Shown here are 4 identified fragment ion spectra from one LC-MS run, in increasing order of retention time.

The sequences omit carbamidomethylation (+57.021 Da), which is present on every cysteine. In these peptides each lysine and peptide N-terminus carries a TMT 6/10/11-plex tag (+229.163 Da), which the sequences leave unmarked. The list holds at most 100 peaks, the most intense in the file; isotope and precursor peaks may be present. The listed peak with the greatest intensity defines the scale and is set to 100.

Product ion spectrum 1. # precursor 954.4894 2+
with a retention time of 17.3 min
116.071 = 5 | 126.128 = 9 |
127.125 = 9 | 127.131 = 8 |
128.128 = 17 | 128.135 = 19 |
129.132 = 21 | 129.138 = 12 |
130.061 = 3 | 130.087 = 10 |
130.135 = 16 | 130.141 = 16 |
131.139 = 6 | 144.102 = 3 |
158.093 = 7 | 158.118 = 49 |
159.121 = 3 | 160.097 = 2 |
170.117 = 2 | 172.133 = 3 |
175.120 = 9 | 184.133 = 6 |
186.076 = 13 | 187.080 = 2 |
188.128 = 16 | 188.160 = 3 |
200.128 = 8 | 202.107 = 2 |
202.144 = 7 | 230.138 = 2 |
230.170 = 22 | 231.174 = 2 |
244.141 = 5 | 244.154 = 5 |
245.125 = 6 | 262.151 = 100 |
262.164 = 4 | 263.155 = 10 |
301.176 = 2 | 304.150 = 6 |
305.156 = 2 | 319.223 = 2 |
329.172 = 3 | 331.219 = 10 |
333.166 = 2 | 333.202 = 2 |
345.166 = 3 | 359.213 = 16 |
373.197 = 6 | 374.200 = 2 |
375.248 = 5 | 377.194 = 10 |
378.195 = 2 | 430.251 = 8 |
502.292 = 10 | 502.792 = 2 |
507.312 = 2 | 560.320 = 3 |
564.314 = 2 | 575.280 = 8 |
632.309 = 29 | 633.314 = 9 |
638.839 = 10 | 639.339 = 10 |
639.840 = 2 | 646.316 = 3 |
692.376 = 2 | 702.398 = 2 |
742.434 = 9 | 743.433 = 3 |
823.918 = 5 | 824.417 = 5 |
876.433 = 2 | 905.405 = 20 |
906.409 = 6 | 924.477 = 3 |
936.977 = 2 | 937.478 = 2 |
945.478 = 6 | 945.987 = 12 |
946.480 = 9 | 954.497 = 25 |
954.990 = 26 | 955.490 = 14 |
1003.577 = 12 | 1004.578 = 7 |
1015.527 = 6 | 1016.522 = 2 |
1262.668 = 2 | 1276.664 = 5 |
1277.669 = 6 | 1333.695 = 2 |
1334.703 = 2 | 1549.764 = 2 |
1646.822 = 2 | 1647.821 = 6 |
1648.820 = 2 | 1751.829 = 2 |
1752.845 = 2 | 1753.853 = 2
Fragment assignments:
* 175.120 = y1
* 262.151 = y2
* 575.280 = y5
* 646.316 = y6
* 1003.577 = y7
* 502.292 = y7^2
* 1276.664 = y10
* 638.839 = y10^2
* 1549.764 = y13
* 359.213 = b1
* 430.251 = b2
* 632.309 = b4
* 905.405 = b7
* 1262.668 = b8
* 1333.695 = b9
* 1646.822 = b12
* 823.918 = b12^2
* 158.093 = y1-NH3
* 244.141 = y2-H2O
* 245.125 = y2-NH3
* 331.219 = a1
* 945.478 = precursor-H2O^2
* 945.987 = precursor-NH3^2
* 954.497 = precursor^2
* 230.170 = intact tag
* 126.128 = reporter ion
* 127.125 = reporter ion
* 127.131 = reporter ion
* 128.128 = reporter ion
* 128.135 = reporter ion
* 129.132 = reporter ion
* 129.138 = reporter ion
* 130.135 = reporter ion
* 130.141 = reporter ion
* 131.139 = reporter ion
* 231.174 = intact tag+i
* 263.155 = y2+i
* 502.792 = y7^2+i
* 633.314 = b4+i
* 639.339 = y10^2+i
* 639.840 = y10^2+2i
* 824.417 = b12^2+i
* 906.409 = b7+i
* 946.480 = precursor-NH3^2+i
* 954.990 = precursor^2+i
* 955.490 = precursor^2+2i
* 1004.578 = y7+i
* 1277.669 = y10+i
* 1334.703 = b9+i
Proposed sequence: EASDGTDKAPTDSR, 99%
Elemental formula: C72[13C]8H132N20[15N]2O31; Calculated monoisotopic mass: 1906.9638 Da; Matched intensity: 70%; Protein: Liprin-beta-1 (Ppfibp1, Q8C8U0); Species: Mus musculus

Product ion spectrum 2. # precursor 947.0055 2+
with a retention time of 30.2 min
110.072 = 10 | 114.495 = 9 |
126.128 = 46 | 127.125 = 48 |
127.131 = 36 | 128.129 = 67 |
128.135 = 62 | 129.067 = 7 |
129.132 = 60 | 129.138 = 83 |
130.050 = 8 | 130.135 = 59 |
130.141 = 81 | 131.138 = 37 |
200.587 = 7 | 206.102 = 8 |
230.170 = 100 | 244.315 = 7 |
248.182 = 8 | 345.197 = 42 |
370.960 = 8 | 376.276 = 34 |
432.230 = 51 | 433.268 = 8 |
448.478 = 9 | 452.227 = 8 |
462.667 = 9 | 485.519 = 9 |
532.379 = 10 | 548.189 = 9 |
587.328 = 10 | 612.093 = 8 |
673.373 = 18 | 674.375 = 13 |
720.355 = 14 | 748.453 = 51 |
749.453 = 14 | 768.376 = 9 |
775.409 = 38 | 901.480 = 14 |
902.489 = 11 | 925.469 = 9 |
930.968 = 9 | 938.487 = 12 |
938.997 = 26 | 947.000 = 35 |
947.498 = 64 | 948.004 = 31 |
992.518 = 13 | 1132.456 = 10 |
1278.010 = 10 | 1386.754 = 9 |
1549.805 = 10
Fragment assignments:
* 376.276 = y1
* 532.379 = y2
* 748.453 = y4
* 992.518 = y6
* 345.197 = b1
* 432.230 = b2
* 673.373 = b4
* 901.480 = b6
* 938.487 = precursor-NH3^2
* 947.000 = precursor^2
* 230.170 = intact tag
* 126.128 = reporter ion
* 127.125 = reporter ion
* 127.131 = reporter ion
* 128.129 = reporter ion
* 128.135 = reporter ion
* 129.132 = reporter ion
* 129.138 = reporter ion
* 130.135 = reporter ion
* 130.141 = reporter ion
* 131.138 = reporter ion
* 674.375 = b4+i
* 749.453 = y4+i
* 902.489 = b6+i
* 947.498 = precursor^2+i
* 948.004 = precursor^2+2i
Proposed sequence: DSIQLDEDSERK, 99%
Elemental formula: C73[13C]8H135N19[15N]2O30; Calculated monoisotopic mass: 1891.9893 Da; Matched intensity: 79%; Protein: Cullin-associated NEDD8-dissociated protein 2 (Cand2, Q6ZQ73); Species: Mus musculus

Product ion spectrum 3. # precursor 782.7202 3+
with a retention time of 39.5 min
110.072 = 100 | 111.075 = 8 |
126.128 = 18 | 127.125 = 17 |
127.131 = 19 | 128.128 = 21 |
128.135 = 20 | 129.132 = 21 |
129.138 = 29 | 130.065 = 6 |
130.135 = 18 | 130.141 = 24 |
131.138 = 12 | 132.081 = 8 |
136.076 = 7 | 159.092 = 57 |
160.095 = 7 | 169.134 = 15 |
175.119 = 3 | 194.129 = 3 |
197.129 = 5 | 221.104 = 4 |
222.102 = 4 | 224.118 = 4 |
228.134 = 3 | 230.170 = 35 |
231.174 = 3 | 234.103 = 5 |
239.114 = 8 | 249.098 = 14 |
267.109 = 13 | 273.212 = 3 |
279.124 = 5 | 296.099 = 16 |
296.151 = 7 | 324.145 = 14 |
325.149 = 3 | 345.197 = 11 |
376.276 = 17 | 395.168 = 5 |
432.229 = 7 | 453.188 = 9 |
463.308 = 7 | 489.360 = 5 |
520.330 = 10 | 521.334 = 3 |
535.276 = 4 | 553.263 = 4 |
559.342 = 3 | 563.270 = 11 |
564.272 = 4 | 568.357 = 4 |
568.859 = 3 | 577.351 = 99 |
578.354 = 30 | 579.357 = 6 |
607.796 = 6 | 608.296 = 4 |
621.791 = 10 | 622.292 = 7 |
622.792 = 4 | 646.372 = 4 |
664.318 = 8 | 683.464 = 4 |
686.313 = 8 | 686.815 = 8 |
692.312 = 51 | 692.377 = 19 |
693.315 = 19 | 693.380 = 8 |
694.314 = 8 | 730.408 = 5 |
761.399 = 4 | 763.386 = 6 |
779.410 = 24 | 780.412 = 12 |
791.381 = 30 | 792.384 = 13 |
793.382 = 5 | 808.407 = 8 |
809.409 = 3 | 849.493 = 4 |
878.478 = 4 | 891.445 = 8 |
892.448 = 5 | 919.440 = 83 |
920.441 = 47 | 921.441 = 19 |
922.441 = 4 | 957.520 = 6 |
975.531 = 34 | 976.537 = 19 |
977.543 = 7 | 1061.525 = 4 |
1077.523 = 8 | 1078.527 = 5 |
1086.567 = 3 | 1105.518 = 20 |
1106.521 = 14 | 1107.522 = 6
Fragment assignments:
* 376.276 = y1
* 463.308 = y2
* 520.330 = y3
* 577.351 = y4
* 692.377 = y5
* 779.410 = y6
* 878.478 = y7
* 975.531 = y8
* 345.197 = b1
* 432.229 = b2
* 563.270 = b3
* 692.312 = b4
* 791.381 = b5
* 919.440 = b6
* 1105.518 = b7
* 621.791 = b8^2
* 686.313 = b9^2
* 559.342 = y4-H2O
* 761.399 = y6-H2O
* 957.520 = y8-H2O
* 1086.567 = y9-H2O
* 535.276 = a3
* 664.318 = a4
* 763.386 = a5
* 891.445 = a6
* 1077.523 = a7
* 169.134 = internal PV-CO
* 197.129 = internal PV
* 228.134 = internal VQ
* 239.114 = internal HE-CO
* 249.098 = internal HE-H2O
* 267.109 = internal HE
* 296.151 = internal WH-CO
* 324.145 = internal WH
* 453.188 = internal WHE
* 110.072 = imm(H)
* 159.092 = imm(W)
* 230.170 = intact tag
* 126.128 = reporter ion
* 127.125 = reporter ion
* 127.131 = reporter ion
* 128.128 = reporter ion
* 128.135 = reporter ion
* 129.132 = reporter ion
* 129.138 = reporter ion
* 130.135 = reporter ion
* 130.141 = reporter ion
* 131.138 = reporter ion
* 111.075 = imm(H)+i
* 160.095 = imm(W)+i
* 231.174 = intact tag+i
* 325.149 = internal WH+i
* 521.334 = y3+i
* 564.272 = b3+i
* 578.354 = y4+i
* 579.357 = y4+2i
* 622.292 = b8^2+i
* 622.792 = b8^2+2i
* 686.815 = b9^2+i
* 693.315 = b4+i
* 693.380 = y5+i
* 694.314 = b4+2i
* 780.412 = y6+i
* 792.384 = b5+i
* 793.382 = b5+2i
* 892.448 = a6+i
* 920.441 = b6+i
* 921.441 = b6+2i
* 922.441 = b6+3i
* 976.537 = y8+i
* 977.543 = y8+2i
* 1078.527 = a7+i
* 1106.521 = b7+i
* 1107.522 = b7+2i
Proposed sequence: DSMEVQWHEPVSDGGSK, 99%
Elemental formula: C95[13C]8H158N24[15N]2O34S; Calculated monoisotopic mass: 2345.1364 Da; Matched intensity: 90%; Protein: Titin (Ttn, A2ASS6); Species: Mus musculus

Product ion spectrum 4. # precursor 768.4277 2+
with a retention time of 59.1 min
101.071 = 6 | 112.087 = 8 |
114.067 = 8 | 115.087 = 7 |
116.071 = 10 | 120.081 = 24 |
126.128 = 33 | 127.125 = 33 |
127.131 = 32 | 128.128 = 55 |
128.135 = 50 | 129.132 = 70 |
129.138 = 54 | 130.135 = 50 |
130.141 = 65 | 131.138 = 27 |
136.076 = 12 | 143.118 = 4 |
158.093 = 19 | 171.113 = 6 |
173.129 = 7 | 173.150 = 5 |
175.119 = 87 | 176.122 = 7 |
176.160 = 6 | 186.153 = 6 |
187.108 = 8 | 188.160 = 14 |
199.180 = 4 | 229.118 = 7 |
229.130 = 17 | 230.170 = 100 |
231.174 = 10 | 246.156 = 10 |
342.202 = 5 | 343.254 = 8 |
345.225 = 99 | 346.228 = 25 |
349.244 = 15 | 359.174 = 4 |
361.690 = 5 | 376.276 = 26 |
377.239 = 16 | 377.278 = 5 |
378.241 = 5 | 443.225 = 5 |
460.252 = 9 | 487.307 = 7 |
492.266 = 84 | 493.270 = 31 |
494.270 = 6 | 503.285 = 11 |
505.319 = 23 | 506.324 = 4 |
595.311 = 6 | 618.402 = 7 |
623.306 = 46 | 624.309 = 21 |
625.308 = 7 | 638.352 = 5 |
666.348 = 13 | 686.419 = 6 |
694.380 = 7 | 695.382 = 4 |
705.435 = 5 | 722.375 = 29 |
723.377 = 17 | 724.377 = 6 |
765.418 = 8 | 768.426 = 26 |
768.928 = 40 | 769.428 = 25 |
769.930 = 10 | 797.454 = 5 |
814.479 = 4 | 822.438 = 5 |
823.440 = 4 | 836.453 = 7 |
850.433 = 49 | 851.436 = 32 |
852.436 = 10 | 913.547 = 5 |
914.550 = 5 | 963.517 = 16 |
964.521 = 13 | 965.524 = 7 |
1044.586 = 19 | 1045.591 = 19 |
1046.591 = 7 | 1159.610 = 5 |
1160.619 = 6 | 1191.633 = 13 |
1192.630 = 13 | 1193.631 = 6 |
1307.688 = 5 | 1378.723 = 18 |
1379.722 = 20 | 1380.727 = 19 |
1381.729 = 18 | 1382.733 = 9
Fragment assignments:
* 175.119 = y1
* 246.156 = y2
* 345.225 = y3
* 460.252 = y4
* 686.419 = y6
* 814.479 = y7
* 913.547 = y8
* 1044.586 = y9
* 1159.610 = y10
* 377.239 = b1
* 492.266 = b2
* 623.306 = b3
* 722.375 = b4
* 850.433 = b5
* 963.517 = b6
* 1191.633 = b8
* 158.093 = y1-NH3
* 229.130 = y2-NH3
* 443.225 = y4-NH3
* 797.454 = y7-NH3
* 349.244 = a1
* 595.311 = a3
* 694.380 = a4
* 822.438 = a5
* 768.426 = precursor^2
* 143.118 = internal VA-CO
* 171.113 = internal VA
* 229.118 = internal ID
* 342.202 = internal LID
* 359.174 = internal MVQ
* 101.071 = imm(Q)
* 112.087 = imm(R-NH3)
* 120.081 = imm(F)
* 230.170 = intact tag
* 126.128 = reporter ion
* 127.125 = reporter ion
* 127.131 = reporter ion
* 128.128 = reporter ion
* 128.135 = reporter ion
* 129.132 = reporter ion
* 129.138 = reporter ion
* 130.135 = reporter ion
* 130.141 = reporter ion
* 131.138 = reporter ion
* 176.122 = y1+i
* 231.174 = intact tag+i
* 346.228 = y3+i
* 378.241 = b1+i
* 493.270 = b2+i
* 494.270 = b2+2i
* 624.309 = b3+i
* 625.308 = b3+2i
* 695.382 = a4+i
* 723.377 = b4+i
* 724.377 = b4+2i
* 768.928 = precursor^2+i
* 769.428 = precursor^2+2i
* 769.930 = precursor^2+3i
* 823.440 = a5+i
* 851.436 = b5+i
* 852.436 = b5+2i
* 914.550 = y8+i
* 964.521 = b6+i
* 965.524 = b6+2i
* 1045.591 = y9+i
* 1046.591 = y9+2i
* 1160.619 = y10+i
* 1192.630 = b8+i
* 1193.631 = b8+2i
Proposed sequence: FDMVQLIDVAR, 99%
Elemental formula: C66[13C]4H115N16[15N]O19S; Calculated monoisotopic mass: 1534.8380 Da; Matched intensity: 84%; Protein: Serine/threonine-protein kinase A-Raf (Araf, P04627); Species: Mus musculus

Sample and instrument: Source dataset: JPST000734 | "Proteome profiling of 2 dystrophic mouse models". Species: Mus musculus. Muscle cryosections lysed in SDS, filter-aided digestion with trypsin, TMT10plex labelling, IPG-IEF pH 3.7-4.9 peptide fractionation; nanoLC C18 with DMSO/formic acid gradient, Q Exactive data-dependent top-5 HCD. Sample conditions: strain: C57BL/6 background; material: tibialis anterior muscle; health: mixed: healthy and Duchenne muscular dystrophy models; multiplexed genotypes: wild type, mdx, mdx52 (3 mice each); fraction: IEF fraction 22. The proteins had been digested by trypsin. Setup: Q Exactive, HCD.